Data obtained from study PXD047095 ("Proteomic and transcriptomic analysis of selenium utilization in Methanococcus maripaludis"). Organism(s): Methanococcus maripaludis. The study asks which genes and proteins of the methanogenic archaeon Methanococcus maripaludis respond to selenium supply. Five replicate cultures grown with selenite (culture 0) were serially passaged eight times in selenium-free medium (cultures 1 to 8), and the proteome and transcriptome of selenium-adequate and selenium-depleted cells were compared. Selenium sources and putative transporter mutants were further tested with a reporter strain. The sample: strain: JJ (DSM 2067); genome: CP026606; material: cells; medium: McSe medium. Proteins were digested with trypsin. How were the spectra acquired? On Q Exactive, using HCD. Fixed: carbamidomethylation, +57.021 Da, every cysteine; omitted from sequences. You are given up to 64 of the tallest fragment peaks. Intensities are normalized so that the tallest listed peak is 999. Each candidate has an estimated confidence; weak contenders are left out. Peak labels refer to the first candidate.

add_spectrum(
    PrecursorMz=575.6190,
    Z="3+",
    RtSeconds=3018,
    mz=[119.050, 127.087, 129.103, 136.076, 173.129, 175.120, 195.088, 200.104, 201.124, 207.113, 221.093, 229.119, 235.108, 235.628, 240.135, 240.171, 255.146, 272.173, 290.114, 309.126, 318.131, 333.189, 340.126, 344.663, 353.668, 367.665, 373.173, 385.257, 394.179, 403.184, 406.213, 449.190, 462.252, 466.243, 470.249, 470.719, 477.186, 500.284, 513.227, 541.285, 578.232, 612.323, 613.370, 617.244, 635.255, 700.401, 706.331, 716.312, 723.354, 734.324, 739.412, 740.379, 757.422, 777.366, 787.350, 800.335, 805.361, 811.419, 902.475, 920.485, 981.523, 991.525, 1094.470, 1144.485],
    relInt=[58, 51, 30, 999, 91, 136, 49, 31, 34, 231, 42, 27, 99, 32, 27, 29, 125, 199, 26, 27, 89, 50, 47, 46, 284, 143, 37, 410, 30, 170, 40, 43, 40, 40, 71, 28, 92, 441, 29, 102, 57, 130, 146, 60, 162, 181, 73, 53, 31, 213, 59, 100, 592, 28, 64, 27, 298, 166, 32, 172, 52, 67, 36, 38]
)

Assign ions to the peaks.
- 136.076: imm(Y)
- 757.422: y7
- 500.284: y4
- 385.257: y3
- 805.361: b8
- 207.113: internal AY-CO
- 734.324: b7
- 272.173: y2
- 700.401: y6
- 920.485: y8
- 403.184: b8^2+
- 635.255: b6
- 613.370: y5
- 367.665: b7^2+
- 175.120: y1
- 255.146: y2-NH3
- 235.108: internal AY
- 477.186: b4
- 173.129: internal SI-CO
- 318.131: b6^2+
- 706.331: a7
- 991.525: y9
- 787.350: b8-H2O
- 617.244: b6-H2O
- 739.412: y7-H2O
- 578.232: b5
- 716.312: b7-H2O
- 340.126: b3
- 449.190: a4
- 221.093: internal YG
- 373.173: internal GSID
- 1094.470: b11-H2O
- 201.124: internal SI
- 902.475: y8-H2O
- 394.179: b8-H2O^2+
- 513.227: b10^2+
- 777.366: a8
- 229.119: internal ID
- 309.126: b6-H2O^2+

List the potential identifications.
DSHHTGVAYGSIDIPR 99%

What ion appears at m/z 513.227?
m/z 513.227 = b10^2+; the first 10 residues (DSHHTGVAYG), charge 2+.

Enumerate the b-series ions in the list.
b3, b4, b5, b6, b7, b8 and b10.

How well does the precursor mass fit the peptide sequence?
Against the calculated m/z of 575.6165, the error is +4.3 ppm.